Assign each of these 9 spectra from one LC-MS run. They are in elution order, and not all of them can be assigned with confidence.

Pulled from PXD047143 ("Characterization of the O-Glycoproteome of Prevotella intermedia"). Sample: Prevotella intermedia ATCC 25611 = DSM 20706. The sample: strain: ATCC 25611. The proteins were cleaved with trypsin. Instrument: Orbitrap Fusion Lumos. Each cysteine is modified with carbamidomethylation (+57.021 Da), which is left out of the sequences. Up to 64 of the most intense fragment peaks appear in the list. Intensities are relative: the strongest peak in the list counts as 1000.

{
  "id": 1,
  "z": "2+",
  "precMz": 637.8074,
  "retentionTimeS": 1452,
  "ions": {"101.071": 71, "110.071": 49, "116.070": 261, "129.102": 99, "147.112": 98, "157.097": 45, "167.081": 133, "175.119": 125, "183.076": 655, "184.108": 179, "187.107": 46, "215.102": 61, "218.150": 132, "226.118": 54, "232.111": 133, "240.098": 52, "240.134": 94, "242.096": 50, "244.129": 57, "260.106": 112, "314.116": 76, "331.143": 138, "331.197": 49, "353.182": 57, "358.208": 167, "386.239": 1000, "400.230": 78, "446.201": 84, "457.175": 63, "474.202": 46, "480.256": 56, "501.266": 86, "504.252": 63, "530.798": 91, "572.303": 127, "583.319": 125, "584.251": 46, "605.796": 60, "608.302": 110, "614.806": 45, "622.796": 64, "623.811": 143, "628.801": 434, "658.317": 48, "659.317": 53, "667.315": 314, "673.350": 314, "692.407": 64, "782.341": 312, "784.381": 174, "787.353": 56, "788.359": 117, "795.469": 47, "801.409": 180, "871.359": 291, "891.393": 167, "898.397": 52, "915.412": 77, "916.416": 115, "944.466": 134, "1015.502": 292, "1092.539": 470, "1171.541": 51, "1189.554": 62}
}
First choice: QMAE[+14.0157]QTADPAAK 0.90
Mass error: +2.3 ppm; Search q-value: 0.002
Peak labels: 147.112 = y1 +K; 218.150 = y2 +A; 386.239 = y4 +PA; 501.266 = y5 +D; 572.303 = y6 +A; 673.350 = y7 +T; 801.409 = y8 +Q; 944.466 = y9 +E[+14.0157]; 1015.502 = y10 +A; 260.106 = b2 +QM; 331.143 = b3 +A; 474.202 = b4 +E[+14.0157]; 129.102 = y1-H2O; 784.381 = y8-NH3; 242.096 = b2-H2O; 314.116 = b3-NH3; 457.175 = b4-NH3; 584.251 = b5-H2O; 871.359 = b8-H2O; 101.071 = a1; 232.111 = a2; 628.801 = precursor-H2O^2; 187.107 = internal-AE[+14.0157]-CO; 215.102 = internal-AE[+14.0157]; 240.134 = internal-PAA

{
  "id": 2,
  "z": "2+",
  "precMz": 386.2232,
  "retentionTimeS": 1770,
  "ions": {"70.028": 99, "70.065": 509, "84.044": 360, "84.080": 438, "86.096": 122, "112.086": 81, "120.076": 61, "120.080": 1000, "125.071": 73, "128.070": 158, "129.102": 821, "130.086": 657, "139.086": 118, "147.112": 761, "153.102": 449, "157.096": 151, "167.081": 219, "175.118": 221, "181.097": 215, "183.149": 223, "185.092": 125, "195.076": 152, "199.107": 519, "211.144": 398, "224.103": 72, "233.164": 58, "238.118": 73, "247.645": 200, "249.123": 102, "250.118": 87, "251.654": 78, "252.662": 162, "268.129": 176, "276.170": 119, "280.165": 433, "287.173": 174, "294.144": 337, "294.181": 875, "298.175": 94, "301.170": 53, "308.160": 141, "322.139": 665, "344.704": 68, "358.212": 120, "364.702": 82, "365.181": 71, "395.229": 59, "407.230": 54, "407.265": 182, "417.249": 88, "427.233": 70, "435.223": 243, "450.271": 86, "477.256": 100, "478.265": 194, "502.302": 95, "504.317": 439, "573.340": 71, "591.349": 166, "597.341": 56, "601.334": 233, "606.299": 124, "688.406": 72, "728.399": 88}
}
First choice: T[-18.0106]PSPLFK 0.90
Mass error: -1.1 ppm; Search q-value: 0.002
Peak labels: 147.112 = y1 +K; 294.181 = y2 +F; 407.265 = y3 +L; 504.317 = y4 +P; 252.662 = y4^2; 591.349 = y5 +S; 688.406 = y6 +P; 344.704 = y6^2; 181.097 = b2 +T[-18.0106]P; 268.129 = b3 +S; 365.181 = b4 +P; 478.265 = b5 +L; 129.102 = y1-H2O; 130.086 = y1-NH3; 276.170 = y2-H2O; 573.340 = y5-H2O; 287.173 = y5-H2O^2; 250.118 = b3-H2O; 153.102 = a2; 450.271 = a5; 157.096 = internal-PS-CO; 167.081 = internal-PS-H2O; 183.149 = internal-PL-CO; 185.092 = internal-PS; 211.144 = internal-PL; 280.165 = internal-SPL-H2O; 298.175 = internal-SPL; 358.212 = internal-PLF; 395.229 = internal-PSPL; 70.065 = Imm-P; 84.080 = Imm-K-NH3; 86.096 = Imm-L/I; 120.080 = Imm-F

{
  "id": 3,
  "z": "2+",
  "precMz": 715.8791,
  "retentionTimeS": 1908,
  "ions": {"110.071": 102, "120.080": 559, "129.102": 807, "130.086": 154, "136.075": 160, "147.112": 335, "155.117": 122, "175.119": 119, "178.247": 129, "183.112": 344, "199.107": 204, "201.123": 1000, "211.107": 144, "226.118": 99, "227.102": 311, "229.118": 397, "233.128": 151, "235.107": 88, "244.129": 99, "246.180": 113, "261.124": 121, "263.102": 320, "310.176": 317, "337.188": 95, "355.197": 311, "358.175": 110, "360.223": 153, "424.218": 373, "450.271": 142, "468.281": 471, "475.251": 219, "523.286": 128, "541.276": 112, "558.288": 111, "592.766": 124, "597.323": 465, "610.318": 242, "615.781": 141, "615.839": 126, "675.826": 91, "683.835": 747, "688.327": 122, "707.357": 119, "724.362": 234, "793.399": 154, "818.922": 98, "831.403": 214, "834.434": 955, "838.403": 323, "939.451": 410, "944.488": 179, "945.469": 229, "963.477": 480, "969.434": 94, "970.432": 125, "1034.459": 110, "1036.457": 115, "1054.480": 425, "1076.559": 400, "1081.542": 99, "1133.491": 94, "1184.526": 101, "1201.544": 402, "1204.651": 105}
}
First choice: [+26.0157]-AEKIEPYVDNVK 0.85
Mass error: -1.2 ppm; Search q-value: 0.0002
Peak labels: 147.112 = y1 +K; 246.180 = y2 +V; 360.223 = y3 +N; 475.251 = y4 +D; 834.434 = y7 +PYV; 963.477 = y8 +E; 1076.559 = y9 +I; 1204.651 = y10 +K; 227.102 = b2 +[+26.0157]-AE; 355.197 = b3 +K; 468.281 = b4 +I; 597.323 = b5 +E; 129.102 = y1-H2O; 130.086 = y1-NH3; 945.469 = y8-H2O; 337.188 = b3-H2O; 450.271 = b4-H2O; 199.107 = a2; 688.327 = internal-PYVDNV; 136.075 = Imm-Y

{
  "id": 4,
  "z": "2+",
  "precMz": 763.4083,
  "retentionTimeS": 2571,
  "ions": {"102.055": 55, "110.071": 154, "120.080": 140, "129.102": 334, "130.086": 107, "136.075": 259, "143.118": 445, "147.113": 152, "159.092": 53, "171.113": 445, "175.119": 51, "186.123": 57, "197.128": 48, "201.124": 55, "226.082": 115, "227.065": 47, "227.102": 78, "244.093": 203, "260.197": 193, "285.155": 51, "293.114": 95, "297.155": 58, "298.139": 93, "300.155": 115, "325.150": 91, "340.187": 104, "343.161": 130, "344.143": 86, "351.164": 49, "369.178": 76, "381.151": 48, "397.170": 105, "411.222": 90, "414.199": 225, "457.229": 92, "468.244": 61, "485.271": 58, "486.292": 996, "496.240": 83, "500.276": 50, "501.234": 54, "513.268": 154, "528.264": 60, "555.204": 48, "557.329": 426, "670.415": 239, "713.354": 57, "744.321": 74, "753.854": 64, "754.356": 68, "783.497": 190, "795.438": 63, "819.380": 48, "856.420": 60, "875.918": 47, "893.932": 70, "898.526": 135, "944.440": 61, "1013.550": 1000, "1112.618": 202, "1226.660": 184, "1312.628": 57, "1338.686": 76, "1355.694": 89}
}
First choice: AVENVN[+0.9840]DIIAPELK 0.99
Mass error: -1.0 ppm; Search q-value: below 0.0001
Peak labels: 147.113 = y1 +K; 260.197 = y2 +L; 486.292 = y4 +PE; 557.329 = y5 +A; 670.415 = y6 +I; 783.497 = y7 +I; 898.526 = y8 +D; 1013.550 = y9 +N[+0.9840]; 1112.618 = y10 +V; 1226.660 = y11 +N; 1355.694 = y12 +E; 171.113 = b2 +AV; 300.155 = b3 +E; 414.199 = b4 +N; 513.268 = b5 +V; 129.102 = y1-H2O; 130.086 = y1-NH3; 1338.686 = y12-NH3; 397.170 = b4-NH3; 496.240 = b5-NH3; 143.118 = a2; 485.271 = a5; 226.082 = internal-EN-H2O; 227.102 = internal-PE; 244.093 = internal-EN; 298.139 = internal-APE; 325.150 = internal-VEN-H2O; 340.187 = internal-PEL; 343.161 = internal-VEN; 344.143 = internal-N[+0.9840]DI; 411.222 = internal-IAPE; 457.229 = internal-N[+0.9840]DII; 102.055 = Imm-E

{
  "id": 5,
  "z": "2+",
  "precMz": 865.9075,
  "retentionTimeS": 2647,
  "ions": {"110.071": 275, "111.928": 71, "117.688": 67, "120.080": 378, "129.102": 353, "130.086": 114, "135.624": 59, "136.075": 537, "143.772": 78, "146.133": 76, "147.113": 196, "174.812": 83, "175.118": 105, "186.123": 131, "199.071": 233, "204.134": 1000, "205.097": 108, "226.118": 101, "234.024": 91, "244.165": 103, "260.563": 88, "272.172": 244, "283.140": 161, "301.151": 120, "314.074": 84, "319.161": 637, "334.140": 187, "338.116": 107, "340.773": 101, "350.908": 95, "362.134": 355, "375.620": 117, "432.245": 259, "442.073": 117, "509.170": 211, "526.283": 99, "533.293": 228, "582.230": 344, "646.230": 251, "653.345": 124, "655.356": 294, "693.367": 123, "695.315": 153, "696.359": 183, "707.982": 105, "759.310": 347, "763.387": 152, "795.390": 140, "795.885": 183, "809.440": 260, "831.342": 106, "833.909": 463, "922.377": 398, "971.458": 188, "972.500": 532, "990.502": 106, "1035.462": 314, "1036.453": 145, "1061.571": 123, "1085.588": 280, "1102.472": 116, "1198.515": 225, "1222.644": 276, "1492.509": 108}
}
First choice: [+26.0157]-DGYM[+15.9949]HLYLYTIDGK 0.90
Mass error: -1.0 ppm; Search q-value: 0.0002
Peak labels: 147.113 = y1 +K; 204.134 = y2 +G; 319.161 = y3 +D; 432.245 = y4 +I; 533.293 = y5 +T; 696.359 = y6 +Y; 809.440 = y7 +L; 972.500 = y8 +Y; 1085.588 = y9 +L; 1222.644 = y10 +H; 795.390 = y13^2 +GYM[+15.9949]; 199.071 = b2 +[+26.0157]-DG; 362.134 = b3 +Y; 509.170 = b4 +M[+15.9949]; 646.230 = b5 +H; 759.310 = b6 +L; 922.377 = b7 +Y; 1035.462 = b8 +L; 1198.515 = b9 +Y; 129.102 = y1-H2O; 130.086 = y1-NH3; 186.123 = y2-H2O; 301.151 = y3-H2O; 763.387 = y13-CH4SO^2; 582.230 = b5-CH4SO; 695.315 = b6-CH4SO; 971.458 = b8-CH4SO; 334.140 = a3; 833.909 = precursor-CH4SO^2; 110.071 = Imm-H; 136.075 = Imm-Y; 795.885 = y13^2+i

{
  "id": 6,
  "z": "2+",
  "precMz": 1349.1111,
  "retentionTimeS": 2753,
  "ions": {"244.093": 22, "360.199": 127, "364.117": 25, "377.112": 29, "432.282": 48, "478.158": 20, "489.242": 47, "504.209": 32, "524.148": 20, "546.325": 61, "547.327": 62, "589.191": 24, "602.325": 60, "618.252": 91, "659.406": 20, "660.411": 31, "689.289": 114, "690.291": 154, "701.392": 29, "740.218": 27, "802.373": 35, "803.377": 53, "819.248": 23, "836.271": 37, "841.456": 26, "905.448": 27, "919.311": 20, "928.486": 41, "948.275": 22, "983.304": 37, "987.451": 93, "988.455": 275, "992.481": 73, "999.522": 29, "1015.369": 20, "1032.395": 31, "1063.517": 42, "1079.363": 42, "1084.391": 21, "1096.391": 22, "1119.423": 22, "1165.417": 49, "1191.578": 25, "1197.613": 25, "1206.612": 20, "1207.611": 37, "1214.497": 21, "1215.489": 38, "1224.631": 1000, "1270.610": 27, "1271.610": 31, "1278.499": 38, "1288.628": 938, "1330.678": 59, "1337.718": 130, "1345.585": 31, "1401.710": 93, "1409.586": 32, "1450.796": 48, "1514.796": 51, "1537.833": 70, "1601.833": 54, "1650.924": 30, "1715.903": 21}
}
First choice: NESEM[+31.9898]NDMLSLIPQASGM[+15.9949]VLEGQR 0.45; or NESEMNDM[+31.9898]LSLIPQASGM[+15.9949]VLEGQR 0.40
Peak labels (best match): 360.199 = y3 +GQR; 489.242 = y4 +E; 602.325 = y5 +L; 701.392 = y6 +V; 905.448 = y8 +GM[+15.9949]; 992.481 = y9 +S; 1063.517 = y10 +A; 1191.578 = y11 +Q; 1288.628 = y12 +P; 1401.710 = y13 +I; 1514.796 = y14 +L; 1601.833 = y15 +S; 244.093 = b2 +NE; 983.304 = b8; 1096.391 = b9 +L; 1409.586 = b12 +SLI; 841.456 = y8-CH4SO; 928.486 = y9-CH4SO; 999.522 = y10-CH4SO; 1224.631 = y12-CH4SO; 1270.610 = y12-H2O; 1271.610 = y12-NH3; 1337.718 = y13-CH4SO; 1450.796 = y14-CH4SO; 1537.833 = y15-CH4SO; 1650.924 = y16-CH4SO; 1079.363 = b9-NH3; 1165.417 = b10-H2O; 1278.499 = b11-H2O; 524.148 = internal-M[+31.9898]NDM

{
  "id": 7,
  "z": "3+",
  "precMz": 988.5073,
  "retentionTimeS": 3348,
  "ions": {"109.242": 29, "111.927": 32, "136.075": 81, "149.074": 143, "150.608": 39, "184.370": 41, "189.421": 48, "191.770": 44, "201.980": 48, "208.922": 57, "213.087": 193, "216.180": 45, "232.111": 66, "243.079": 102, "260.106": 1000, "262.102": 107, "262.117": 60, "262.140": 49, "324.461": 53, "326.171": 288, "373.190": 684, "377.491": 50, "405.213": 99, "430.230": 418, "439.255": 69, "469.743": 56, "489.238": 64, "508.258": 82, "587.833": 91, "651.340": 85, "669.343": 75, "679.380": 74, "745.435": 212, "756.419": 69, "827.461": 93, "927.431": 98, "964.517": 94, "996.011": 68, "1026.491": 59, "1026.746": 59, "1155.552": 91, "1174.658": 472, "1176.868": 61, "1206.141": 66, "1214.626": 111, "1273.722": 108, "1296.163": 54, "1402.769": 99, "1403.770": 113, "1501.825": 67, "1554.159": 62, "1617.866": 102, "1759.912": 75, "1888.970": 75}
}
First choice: MQLYPDILTEE[+14.0157]DVEVPIHAINVPADK 0.55; or MQLYPDILTE[+14.0157]EDVEVPIHAINVPADK 0.20; or MQLYPDILTEED[+14.0157]VEVPIHAINVPADK 0.15
Peak labels (best match): 262.140 = y2 +DK; 430.230 = y4 +PA; 756.419 = y7 +INV; 827.461 = y8 +A; 964.517 = y9 +H; 1174.658 = y11 +PI; 587.833 = y11^2; 1273.722 = y12 +V; 1402.769 = y13 +E; 1501.825 = y14 +V; 1759.912 = y16 +E[+14.0157]D; 1888.970 = y17 +E; 1214.626 = y22^2; 1296.163 = y23^2 +Y; 260.106 = b2 +MQ; 373.190 = b3 +L; 243.079 = b2-NH3; 232.111 = a2; 213.087 = internal-PD; 326.171 = internal-PDI; 405.213 = internal-QLY; 439.255 = internal-PDIL; 669.343 = internal-PDILTE; 136.075 = Imm-Y; 1403.770 = y13+i

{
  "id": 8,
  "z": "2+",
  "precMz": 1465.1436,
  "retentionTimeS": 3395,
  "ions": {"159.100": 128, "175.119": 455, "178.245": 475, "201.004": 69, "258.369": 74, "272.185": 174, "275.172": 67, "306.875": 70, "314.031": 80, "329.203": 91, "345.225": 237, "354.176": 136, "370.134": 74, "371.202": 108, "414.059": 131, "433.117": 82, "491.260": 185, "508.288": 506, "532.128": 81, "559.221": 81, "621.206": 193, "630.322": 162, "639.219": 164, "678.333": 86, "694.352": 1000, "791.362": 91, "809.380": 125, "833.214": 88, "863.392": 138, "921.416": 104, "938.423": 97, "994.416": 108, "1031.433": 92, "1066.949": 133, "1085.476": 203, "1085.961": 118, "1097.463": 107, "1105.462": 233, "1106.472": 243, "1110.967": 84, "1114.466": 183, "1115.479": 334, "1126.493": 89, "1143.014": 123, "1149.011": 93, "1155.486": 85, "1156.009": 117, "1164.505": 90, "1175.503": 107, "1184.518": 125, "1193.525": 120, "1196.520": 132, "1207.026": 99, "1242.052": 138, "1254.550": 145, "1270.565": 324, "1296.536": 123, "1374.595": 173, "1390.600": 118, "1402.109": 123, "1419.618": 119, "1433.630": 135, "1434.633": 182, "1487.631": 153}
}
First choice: NGNTITVPAGQYILYGEFEDGEYGIR + an iron(III) ion in place of three protons (+52.911 Da) (site open) 0.40
Peak labels: 175.119 = y1 +R; 345.225 = y3 +GI; 508.288 = y4 +Y; 694.352 = y6 +GE; 809.380 = y7 +D; 938.423 = y8 +E; 1085.476 = y9 +F; 1031.433 = y17^2; 1066.949 = y18^2 +A; 1115.479 = y19^2 +P; 491.260 = y4-NH3; 791.362 = y7-H2O; 1106.472 = y19-H2O^2; 1156.009 = y20-H2O^2; 1207.026 = y21-NH3^2; 370.134 = b4-NH3; 354.176 = internal-PAGQ; 630.322 = internal-PAGQYI

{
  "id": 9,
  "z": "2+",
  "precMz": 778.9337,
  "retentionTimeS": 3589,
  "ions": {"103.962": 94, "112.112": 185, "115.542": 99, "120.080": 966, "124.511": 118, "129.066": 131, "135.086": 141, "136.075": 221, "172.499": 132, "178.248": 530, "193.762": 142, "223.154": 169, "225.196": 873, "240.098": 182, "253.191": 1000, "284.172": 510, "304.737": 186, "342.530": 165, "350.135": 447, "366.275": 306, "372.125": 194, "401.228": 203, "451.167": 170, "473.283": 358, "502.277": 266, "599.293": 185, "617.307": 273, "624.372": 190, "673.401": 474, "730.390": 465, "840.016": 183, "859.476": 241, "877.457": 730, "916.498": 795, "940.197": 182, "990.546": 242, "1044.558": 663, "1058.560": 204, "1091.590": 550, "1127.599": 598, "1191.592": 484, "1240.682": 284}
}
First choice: [+26.0157]-LLIM[+15.9949]QGWTVGVAAR 0.80
Peak labels: 473.283 = y5; 673.401 = y7 +TV; 859.476 = y8 +W; 916.498 = y9 +G; 1044.558 = y10 +Q; 1191.592 = y11 +M[+15.9949]; 253.191 = b2 +[+26.0157]-LL; 366.275 = b3 +I; 1240.682 = b11; 1127.599 = y11-CH4SO; 112.112 = a1; 225.196 = a2